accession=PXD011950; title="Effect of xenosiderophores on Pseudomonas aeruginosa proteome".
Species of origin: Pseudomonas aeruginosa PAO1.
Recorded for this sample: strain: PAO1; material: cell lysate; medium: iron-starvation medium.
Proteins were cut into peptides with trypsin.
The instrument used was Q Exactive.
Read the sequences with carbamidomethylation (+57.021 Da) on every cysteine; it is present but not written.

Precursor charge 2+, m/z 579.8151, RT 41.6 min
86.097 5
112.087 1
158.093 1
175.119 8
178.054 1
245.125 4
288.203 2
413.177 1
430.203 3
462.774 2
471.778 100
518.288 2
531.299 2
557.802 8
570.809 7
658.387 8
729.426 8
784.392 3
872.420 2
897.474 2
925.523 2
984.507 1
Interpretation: TDGRAPSVISR, probability 0.99
Calculated mass: 1157.6153 Da; Mass error: +0.3 ppm; Cleavages seen: 6 of 10; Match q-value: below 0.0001; From protein: Bifunctional protein PutA (putA, Q9I5F6); Observed mass: 1157.616 Da
Explained peaks: immonium L/I = 86.097, immonium R-NH3 = 112.087, y1-NH3 = 158.093, y1 = 175.119, y2-NH3 = 245.125, b4-NH3 = 413.177, b4 = 430.203, y9-H2O++ = 462.774, y9++ = 471.778, precursor-H2O++ = 570.809, y6 = 658.387, y7 = 729.426, b8 = 784.392, b9 = 897.474, y9-NH3 = 925.523, b10 = 984.507